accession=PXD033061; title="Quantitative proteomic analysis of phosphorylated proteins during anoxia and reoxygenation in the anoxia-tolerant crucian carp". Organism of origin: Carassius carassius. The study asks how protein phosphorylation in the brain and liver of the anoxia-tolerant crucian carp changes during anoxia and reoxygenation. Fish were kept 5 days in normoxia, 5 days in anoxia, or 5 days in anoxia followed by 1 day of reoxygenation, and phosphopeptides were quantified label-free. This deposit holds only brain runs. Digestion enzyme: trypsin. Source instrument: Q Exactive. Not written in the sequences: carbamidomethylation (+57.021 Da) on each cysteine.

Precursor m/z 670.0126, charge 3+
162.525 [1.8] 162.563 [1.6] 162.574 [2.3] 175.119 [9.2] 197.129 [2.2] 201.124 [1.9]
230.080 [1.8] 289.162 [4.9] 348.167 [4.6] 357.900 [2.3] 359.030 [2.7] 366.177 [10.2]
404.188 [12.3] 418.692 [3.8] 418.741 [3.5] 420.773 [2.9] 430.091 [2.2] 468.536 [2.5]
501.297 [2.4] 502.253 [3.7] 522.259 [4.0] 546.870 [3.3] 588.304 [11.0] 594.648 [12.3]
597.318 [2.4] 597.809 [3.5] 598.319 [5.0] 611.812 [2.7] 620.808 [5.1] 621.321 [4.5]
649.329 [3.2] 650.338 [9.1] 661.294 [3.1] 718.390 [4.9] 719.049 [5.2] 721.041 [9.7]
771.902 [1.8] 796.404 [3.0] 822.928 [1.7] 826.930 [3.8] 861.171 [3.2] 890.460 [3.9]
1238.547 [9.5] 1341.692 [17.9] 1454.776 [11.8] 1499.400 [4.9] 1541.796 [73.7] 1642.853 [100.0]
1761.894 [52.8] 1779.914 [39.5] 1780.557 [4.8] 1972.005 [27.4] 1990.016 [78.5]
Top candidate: EVHTSLFPQPVRDTPER (firm, 99%)
Elemental formula: C88H138N26O28; Bond coverage: 7 of 16; Source protein: Leucine-rich repeat-containing protein DDB_G0290503 (LOC113044981, A0A6P6JM75); Location: 1181-1197; Measured neutral mass: 2007.016 Da; Order taken from the database: E1-V2, P8-E16
Peak annotations: y1+ = 175.119; internal-PV = 197.129; a2+ = 201.124; b3-H2O+ = 348.167; b3+ = 366.177; y10++ = 597.809; b6-H2O+ = 649.329; b7-H2O+ = 796.404; y15++ = 890.460; y11+ = 1341.692; y12+ = 1454.776; y13+ = 1541.796; y14+ = 1642.853; y15-H2O+ = 1761.894; y15+ = 1779.914